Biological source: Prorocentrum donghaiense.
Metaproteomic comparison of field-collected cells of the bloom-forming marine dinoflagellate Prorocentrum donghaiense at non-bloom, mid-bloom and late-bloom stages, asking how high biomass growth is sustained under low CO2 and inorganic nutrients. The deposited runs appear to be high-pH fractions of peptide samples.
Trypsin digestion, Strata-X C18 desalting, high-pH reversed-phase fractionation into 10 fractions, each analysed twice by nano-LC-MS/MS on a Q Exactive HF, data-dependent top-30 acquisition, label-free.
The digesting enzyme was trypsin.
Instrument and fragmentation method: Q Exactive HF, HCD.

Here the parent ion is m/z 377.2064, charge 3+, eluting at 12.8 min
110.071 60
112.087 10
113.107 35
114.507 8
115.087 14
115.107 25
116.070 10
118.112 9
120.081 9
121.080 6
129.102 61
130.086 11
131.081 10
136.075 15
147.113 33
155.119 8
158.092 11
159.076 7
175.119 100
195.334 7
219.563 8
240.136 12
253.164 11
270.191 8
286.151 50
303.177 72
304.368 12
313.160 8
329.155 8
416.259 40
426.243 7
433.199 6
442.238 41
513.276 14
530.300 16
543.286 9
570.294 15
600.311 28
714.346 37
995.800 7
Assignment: LRGDTGNIQR, 0.99
Modified residues: none
Precursor error: -2.3 ppm
Bonds covered: 7 of 9
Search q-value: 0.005
Marked peaks:
R-NH3 immonium 112.087
int(TG-CO) 131.081
y1-NH3 158.092
int(TG) 159.076
y1 175.119
b2-NH3 253.164
b2 270.191
y2-NH3 286.151
y2 303.177
int(RGD) 329.155
y3 416.259
b4 442.238
y4-NH3 513.276
y4 530.300
b5 543.286
y5-NH3 570.294
b6 600.311
b7 714.346